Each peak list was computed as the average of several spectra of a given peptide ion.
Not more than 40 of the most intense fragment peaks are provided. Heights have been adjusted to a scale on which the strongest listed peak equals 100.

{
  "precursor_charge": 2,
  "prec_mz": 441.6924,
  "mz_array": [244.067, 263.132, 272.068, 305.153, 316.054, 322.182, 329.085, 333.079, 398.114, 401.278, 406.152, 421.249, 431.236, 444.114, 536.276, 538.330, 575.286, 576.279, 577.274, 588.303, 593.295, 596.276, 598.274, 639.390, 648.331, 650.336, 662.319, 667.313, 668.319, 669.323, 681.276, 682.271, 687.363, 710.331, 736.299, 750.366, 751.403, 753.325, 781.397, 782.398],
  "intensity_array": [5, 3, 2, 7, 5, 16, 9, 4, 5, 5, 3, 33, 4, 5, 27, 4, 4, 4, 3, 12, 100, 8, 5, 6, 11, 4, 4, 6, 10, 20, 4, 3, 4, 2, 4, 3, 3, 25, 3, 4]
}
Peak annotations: 593.30 = y5 | 421.25 = y3 | 536.28 = y4 | 753.33 = y6 | 322.18 = y2 | 329.09 = b3-H2O | 305.15 = y2-NH3 | 444.11 = b4-H2O | 333.08 = int(C(cam)GD) | 575.29 = y5-H2O | 736.30 = y6-NH3 | 272.07 = b2-H2O
Leading candidate: EC(cam)GDVFR (confidence 99%)
Chemical formula: C36H55N11O13S; Monoisotopic mass: 881.3702 Da; Backbone bonds with an ion: 5 of 6

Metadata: The sample originates from Zea mays. Peptide fragmentation: CID.